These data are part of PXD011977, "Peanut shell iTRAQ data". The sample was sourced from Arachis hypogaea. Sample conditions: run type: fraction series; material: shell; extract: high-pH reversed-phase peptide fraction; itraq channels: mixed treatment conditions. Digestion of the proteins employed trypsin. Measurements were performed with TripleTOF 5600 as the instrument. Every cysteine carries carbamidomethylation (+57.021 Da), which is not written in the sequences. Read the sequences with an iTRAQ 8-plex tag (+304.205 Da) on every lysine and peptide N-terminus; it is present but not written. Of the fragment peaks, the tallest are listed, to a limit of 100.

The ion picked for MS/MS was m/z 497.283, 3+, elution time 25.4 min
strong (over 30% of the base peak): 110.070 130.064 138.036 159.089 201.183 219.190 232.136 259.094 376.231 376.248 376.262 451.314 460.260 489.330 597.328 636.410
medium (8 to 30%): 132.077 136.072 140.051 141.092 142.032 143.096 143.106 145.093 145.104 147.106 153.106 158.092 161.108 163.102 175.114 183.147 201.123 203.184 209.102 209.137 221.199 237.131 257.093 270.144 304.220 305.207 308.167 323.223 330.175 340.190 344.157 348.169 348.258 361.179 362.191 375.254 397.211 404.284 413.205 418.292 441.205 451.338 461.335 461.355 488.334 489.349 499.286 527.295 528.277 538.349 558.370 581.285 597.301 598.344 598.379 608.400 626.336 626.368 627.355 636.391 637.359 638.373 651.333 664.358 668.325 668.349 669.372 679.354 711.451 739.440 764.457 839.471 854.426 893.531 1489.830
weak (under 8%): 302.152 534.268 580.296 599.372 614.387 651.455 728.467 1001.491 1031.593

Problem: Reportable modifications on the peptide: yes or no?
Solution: No.

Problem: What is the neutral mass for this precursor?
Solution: 1488.827 Da, from (m/z − 1.00728) × 3.

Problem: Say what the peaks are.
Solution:
ion	m/z
imm. H	110.070
y(1)-NH3	158.092
imm. W	159.089
y(2)	232.136
y(3)-NH3	344.157
a(1)	348.258
y(3)	361.179
b(1)	376.248
y(4)	460.260
a(2)	461.335
b(2)	489.330
y(5)	597.301
a(3)	608.400
b(3)	636.410
y(6)-NH3	651.333
y(6)	668.349
y(7)	854.426
b(5)	893.531
y(8)	1001.491

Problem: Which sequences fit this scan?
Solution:
- ALFWAHVEGR 0.99

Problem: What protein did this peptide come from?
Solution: 5'-nucleotidase domain-containing protein (Ahy_A01g000554, A0A445EKR7), residues 308 to 317.

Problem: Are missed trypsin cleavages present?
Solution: None.

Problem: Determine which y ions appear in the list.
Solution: y2, y3, y4, y5, y6, y7 and y8.